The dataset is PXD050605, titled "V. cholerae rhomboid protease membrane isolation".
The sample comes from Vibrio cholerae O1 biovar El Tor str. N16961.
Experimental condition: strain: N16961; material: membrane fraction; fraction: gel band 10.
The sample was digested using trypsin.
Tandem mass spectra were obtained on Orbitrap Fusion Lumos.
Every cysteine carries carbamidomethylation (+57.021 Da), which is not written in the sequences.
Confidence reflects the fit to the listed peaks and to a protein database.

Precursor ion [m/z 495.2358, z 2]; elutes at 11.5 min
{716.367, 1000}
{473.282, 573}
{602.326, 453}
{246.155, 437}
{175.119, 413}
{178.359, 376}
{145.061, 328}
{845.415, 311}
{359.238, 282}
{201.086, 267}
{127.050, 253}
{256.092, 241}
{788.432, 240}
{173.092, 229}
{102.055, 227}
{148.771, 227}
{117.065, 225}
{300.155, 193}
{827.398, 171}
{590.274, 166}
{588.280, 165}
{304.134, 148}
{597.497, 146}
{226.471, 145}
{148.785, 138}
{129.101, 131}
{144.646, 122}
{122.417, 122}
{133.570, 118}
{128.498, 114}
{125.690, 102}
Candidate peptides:
1. GSENENLAR (confident)
Modifications: none
Calculated mass: 988.4574 Da
Share of listed intensity explained: 61%
Bond coverage: 7 of 8
Source protein: Flagellar protein FliL (VC_2127, Q9KQ74)
Taxon: Vibrio cholerae
Residues whose order the peaks leave open: G1-S2
Annotation: 102.055 (E immonium) | 117.065 (a2) | 127.050 (b2-H2O) | 145.061 (b2) | 175.119 (y1) | 246.155 (y2) | 256.092 (b3-H2O) | 359.238 (y3) | 473.282 (y4) | 602.326 (y5) | 716.367 (y6) | 827.398 (y7-H2O) | 845.415 (y7)